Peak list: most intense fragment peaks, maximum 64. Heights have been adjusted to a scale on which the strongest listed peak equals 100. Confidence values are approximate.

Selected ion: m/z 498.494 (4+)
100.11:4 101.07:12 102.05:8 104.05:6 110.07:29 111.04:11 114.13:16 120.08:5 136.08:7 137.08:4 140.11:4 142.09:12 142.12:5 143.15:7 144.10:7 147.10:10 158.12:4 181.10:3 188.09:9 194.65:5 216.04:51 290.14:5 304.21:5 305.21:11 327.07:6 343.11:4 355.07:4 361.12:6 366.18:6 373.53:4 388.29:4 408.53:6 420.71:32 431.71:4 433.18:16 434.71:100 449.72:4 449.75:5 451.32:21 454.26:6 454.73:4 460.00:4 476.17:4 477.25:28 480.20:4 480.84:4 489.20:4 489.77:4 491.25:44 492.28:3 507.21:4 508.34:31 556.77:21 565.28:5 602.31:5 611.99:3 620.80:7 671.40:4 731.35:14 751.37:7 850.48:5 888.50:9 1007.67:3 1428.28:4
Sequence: [TMTpro]-C[Carbamidomethyl]HEHLMQY[Phospho]GK[TMTpro] (very strong)
Backbone bonds with an ion: 8 of 9
Source protein: Circadian locomoter output cycles protein kaput (CLOCK, O15516)
Species: Homo sapiens
Precursor neutral mass: 1989.947 Da
Peak annotations:
  451.32 y(1)
  508.34 y(2)
  751.37 y(3)
  602.31 b(2)
  731.35 b(3)
  366.18 b(3) 2+
  434.71 b(4) 2+
  290.14 b(4) 3+
  491.25 b(5) 2+
  556.77 b(6) 2+
  620.80 b(7) 2+
  431.71 y(4)-NH3 2+
  101.07 imm(Q)
  102.05 imm(E)
  104.05 imm(M)
  110.07 imm(H)
  136.08 imm(Y)
  216.04 imm(Y(ph))
  305.21 cleaved tag

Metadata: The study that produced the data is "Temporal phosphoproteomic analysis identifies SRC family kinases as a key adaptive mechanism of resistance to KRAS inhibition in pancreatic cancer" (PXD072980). The sample was taken from Homo sapiens. Conditions of this sample: material: pancreatic cancer cells. Enzyme used for proteolysis: trypsin. Acquisition details: instrument Orbitrap Exploris 480, fragmentation HCD.